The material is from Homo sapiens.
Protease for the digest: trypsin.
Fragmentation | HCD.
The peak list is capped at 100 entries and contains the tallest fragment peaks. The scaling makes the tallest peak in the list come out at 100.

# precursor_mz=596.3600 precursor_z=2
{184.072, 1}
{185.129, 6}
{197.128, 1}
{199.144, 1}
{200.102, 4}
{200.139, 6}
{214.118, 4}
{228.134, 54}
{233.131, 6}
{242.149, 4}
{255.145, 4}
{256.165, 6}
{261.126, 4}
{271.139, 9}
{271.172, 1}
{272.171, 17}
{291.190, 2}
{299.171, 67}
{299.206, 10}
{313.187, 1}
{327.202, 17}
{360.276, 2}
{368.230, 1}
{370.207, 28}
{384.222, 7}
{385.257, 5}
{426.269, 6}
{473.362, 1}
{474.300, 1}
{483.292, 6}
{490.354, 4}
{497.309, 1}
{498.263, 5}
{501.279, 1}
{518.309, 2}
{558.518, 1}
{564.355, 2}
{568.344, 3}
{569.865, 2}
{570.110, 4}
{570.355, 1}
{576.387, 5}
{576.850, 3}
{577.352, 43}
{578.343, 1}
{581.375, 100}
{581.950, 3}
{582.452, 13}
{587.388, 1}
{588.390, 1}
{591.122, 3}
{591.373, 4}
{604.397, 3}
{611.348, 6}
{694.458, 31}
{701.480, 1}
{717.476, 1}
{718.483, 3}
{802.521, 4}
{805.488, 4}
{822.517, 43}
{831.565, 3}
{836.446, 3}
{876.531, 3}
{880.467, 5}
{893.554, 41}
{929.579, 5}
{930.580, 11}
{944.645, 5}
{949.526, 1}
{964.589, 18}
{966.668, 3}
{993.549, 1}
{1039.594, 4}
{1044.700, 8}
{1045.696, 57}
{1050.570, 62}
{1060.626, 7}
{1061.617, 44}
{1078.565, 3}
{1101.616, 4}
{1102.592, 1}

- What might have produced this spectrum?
  (+43.01)-ALAAQLPVLPR (0.99)

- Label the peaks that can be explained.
  581.375 is y5 | 299.171 is b3 | 228.134 is b2 | 822.517 is y7 | 893.554 is y8 | 694.458 is y6 | 370.207 is b4 | 964.589 is y9 | 272.171 is y2 | 271.139 is AAQ internal | 384.222 is LAAQ internal | 611.348 is b6 | 200.139 is a2 | 256.165 is LAA internal | 185.129 is LA internal | 498.263 is b5 | 385.257 is y3 | 255.145 is y2-NH3 | 200.102 is AQ internal | 805.488 is y7-NH3 | 242.149 is QL internal | 876.531 is y8-NH3 | 291.190 is y5 2+ | 313.187 is AQL internal | 197.128 is PV internal | 271.172 is a3 | 368.230 is y3-NH3

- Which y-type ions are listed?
  y2, y3, y5, y6, y7, y8 and y9.

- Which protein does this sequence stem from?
  Oxaloacetate tautomerase FAHD2A, mitochondrial (FAHD2A, Q96GK7), residues 83 to 93.

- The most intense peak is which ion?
  Ion y5 is the peak at m/z 581.375: the last 5 residues (PVLPR), charge 1+.